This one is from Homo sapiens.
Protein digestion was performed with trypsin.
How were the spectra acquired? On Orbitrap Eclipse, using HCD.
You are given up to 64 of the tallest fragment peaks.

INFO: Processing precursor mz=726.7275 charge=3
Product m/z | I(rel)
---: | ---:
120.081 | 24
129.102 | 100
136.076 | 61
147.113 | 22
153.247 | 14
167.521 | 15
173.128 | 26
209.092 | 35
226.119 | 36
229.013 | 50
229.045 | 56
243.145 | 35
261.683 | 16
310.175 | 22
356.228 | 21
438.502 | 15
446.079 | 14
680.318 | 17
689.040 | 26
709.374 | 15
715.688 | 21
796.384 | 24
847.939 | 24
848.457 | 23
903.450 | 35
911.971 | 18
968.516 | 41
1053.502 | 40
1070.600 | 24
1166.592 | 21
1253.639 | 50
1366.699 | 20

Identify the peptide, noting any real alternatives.
NKLQSQLLSIEKEVEEYK
Match probability: 0.99
Other contenders: none close

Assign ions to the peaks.
  129.102 y1-H2O
  136.076 imm Y
  147.113 y1
  226.119 b2-NH3
  243.145 b2
  310.175 y2
  356.228 b3
  796.384 y6
  847.939 y14^2
  903.450 y15-NH3^2
  911.971 y15^2
  968.516 y16^2
  1053.502 y8
  1166.592 y9
  1253.639 y10
  1366.699 y11

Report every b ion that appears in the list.
b2 and b3.

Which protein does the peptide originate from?
Dynamin-1 (DNM1, Q05193), residues 298 to 315.

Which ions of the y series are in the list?
y1, y2, y6, y8, y9, y10, y11, y14, y15 and y16.